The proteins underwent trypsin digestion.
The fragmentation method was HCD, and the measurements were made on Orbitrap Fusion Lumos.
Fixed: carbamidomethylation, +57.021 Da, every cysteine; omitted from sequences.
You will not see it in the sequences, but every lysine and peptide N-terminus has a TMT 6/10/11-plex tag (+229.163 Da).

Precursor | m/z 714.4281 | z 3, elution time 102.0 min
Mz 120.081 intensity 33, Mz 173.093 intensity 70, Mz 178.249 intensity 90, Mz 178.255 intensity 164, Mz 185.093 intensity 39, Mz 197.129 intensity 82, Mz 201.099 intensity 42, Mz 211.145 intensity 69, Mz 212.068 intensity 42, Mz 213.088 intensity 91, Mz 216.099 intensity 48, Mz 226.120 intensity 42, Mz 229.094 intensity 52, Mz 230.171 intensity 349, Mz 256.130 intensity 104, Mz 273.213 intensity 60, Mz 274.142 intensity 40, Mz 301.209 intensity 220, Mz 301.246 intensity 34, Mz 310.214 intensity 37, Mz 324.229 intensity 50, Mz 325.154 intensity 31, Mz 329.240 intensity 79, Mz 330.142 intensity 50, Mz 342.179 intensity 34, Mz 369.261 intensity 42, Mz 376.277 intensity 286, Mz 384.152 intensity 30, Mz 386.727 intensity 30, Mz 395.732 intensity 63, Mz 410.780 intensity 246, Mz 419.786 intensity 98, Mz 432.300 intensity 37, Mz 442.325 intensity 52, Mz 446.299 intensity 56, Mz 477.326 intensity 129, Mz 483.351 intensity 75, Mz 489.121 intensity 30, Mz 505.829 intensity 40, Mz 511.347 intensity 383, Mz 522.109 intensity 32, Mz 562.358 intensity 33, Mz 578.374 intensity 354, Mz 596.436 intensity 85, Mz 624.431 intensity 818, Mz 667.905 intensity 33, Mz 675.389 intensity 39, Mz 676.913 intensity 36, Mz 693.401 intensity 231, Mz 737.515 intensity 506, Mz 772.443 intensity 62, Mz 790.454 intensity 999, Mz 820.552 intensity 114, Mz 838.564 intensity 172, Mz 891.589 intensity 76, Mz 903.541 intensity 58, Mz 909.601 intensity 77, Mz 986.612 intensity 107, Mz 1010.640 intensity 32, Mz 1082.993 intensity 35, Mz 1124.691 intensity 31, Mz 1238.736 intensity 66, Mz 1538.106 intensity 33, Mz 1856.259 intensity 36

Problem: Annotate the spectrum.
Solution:
173.093 → internal TA
185.093 → internal PD-CO
201.099 → internal NN-CO
211.145 → internal PI
213.088 → internal PD
216.099 → internal TN
229.094 → internal NN
230.171 → intact tag
256.130 → internal TAT-H2O
273.213 → a1
274.142 → internal TAT
301.209 → b1
324.229 → internal PIL
330.142 → internal TNN
342.179 → internal NNL
376.277 → y1
386.727 → y5-H2O(2+)
395.732 → y5(2+)
477.326 → y2
483.351 → a3
511.347 → b3
578.374 → y3
596.436 → a4
624.431 → b4
675.389 → y4-H2O
693.401 → y4
737.515 → b5
772.443 → y5-H2O
790.454 → y5
820.552 → b6-H2O
838.564 → b6
891.589 → b7-H2O
903.541 → y6
909.601 → b7
1010.640 → b8
1124.691 → b9
1238.736 → b10

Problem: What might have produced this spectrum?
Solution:
- APILLTATNNLPDTTK	0.99